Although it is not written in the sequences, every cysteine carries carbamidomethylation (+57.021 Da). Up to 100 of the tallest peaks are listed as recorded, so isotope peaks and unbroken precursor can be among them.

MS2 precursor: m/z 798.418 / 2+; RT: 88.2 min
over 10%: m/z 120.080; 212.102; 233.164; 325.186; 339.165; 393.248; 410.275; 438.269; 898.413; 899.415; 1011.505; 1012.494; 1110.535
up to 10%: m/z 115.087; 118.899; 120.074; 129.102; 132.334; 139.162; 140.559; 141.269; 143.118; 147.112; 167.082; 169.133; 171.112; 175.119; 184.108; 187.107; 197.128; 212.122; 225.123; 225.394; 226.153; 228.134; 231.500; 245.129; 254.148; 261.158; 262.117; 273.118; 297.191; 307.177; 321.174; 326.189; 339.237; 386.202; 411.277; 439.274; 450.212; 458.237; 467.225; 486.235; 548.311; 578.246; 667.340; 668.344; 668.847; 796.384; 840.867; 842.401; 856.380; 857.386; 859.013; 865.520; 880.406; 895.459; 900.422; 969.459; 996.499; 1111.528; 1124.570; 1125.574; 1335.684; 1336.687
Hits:
  LFPNLLPSTYESSK 99%
Mods: none; Calculated monoisotopic mass: 1594.8243 Da; Source protein: LETM1 domain-containing protein YLH47, mitochondrial (YLH47, Q06493); Protein positions: 159-172; Measured neutral mass: 1594.821 Da
Annotation:
120.080 imm F
129.102 y1-H2O+
147.112 y1+
233.164 a2+
261.158 b2+
321.174 y3+
325.186 int(PNL)
326.189 int(PNL) M+1
438.269 int(PNLL)
439.274 int(PNLL) M+1
450.212 y4+
578.246 int(PSTYE)
668.344 y12++
668.847 y12++ M+1
880.406 y8-H2O+
898.413 y8+
899.415 y8+ M+1
900.422 y8+ M+2
1011.505 y9+
1124.570 y10+
1125.574 y10+ M+1
1335.684 y12+
1336.687 y12+ M+1

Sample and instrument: Organism(s): Saccharomyces cerevisiae. For digestion, trypsin was used. Acquisition details: instrument Q Exactive, fragmentation HCD.